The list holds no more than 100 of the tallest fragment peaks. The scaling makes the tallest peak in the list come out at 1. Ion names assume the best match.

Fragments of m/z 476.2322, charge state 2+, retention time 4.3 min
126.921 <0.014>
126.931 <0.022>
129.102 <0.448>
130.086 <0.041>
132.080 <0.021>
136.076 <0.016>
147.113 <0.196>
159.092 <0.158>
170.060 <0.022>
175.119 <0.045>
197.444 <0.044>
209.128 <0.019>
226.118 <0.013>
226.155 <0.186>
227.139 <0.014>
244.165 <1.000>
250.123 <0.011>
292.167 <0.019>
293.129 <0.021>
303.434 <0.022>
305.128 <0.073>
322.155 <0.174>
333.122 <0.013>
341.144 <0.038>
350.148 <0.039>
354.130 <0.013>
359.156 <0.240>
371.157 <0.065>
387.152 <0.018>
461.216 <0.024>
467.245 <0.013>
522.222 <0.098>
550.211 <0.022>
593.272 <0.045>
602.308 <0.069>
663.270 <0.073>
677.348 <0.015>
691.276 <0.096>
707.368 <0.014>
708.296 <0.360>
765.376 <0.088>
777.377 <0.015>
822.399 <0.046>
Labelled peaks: 147.113 y1 +K, 244.165 y2 +P, 602.308 y5 +KDD, 765.376 y6 +Y, 350.148 b2 +WY, 593.272 b4 +KD, 708.296 b5 +D, 129.102 y1-H2O, 130.086 y1-NH3, 226.155 y2-H2O, 227.139 y2-NH3, 461.216 b3-NH3, 691.276 b5-NH3, 322.155 a2, 292.167 int. YK, 359.156 int. KDD, 522.222 int. YKDD, 136.076 Imm-Y, 159.092 Imm-W
Suggested sequence: WYKDDPK 98%
Chemical formula: C45H62N10O13
Calculated mass: 950.4498 Da
Mass error: +0.1 ppm
Explained intensity: 83%
Bonds covered: 5 of 6
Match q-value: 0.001
Observed mass: 950.450 Da
Residues whose order the peaks leave open: K3-D4

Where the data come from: The protein sample was treated with trypsin for digestion. Frag. method: HCD.